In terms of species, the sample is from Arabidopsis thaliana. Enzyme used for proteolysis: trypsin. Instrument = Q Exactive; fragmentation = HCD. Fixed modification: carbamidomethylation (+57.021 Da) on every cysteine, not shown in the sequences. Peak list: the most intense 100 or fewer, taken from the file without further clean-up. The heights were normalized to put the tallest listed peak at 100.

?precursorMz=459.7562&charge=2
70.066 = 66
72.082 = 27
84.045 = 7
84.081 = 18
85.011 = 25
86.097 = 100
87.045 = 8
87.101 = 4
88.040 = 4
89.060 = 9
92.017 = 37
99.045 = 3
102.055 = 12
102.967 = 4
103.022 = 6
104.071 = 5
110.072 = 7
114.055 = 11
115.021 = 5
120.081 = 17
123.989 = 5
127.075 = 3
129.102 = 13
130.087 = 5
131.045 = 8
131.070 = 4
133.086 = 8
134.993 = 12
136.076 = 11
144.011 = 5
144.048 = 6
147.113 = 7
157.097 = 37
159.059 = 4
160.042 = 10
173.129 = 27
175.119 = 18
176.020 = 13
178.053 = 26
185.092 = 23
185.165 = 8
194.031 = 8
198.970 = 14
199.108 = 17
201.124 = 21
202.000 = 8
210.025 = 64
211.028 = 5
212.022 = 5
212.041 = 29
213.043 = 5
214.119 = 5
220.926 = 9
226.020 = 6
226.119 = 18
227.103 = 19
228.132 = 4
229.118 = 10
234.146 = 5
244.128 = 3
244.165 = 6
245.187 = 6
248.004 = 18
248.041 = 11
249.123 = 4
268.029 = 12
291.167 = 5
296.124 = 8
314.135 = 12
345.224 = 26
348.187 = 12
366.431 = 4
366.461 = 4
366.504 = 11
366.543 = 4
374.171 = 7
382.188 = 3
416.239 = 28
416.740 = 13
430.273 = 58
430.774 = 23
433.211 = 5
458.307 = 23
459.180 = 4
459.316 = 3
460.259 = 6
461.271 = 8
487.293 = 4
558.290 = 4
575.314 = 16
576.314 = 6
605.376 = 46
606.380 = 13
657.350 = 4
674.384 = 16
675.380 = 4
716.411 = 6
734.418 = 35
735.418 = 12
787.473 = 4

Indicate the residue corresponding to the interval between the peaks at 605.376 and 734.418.
gap=129.042; residue=glutamate (E); residue mass=129.043

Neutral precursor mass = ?
Neutral mass: 917.498 Da; formula: (m/z − 1.00728) × 2.

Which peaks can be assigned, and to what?
y1 +R = 175.119, y3 +GL = 345.224, y5 +FL = 605.376, y6 +E = 734.418, y7²⁺ +P = 416.239, b2 +SP = 185.092, b3 +E = 314.135, y6-H2O = 716.411, b3-H2O = 296.124, a2 = 157.097, internal PEF = 374.171, imm(P) = 70.066, imm(E-H2O) = 84.045, imm(L/I) = 86.097, imm(E) = 102.055, imm(F) = 120.081, imm(L/I) M+1 = 87.101, y7²⁺ M+1 = 416.740, y5 M+1 = 606.380, y6 M+1 = 735.418

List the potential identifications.
* SPEFLGLR (95%)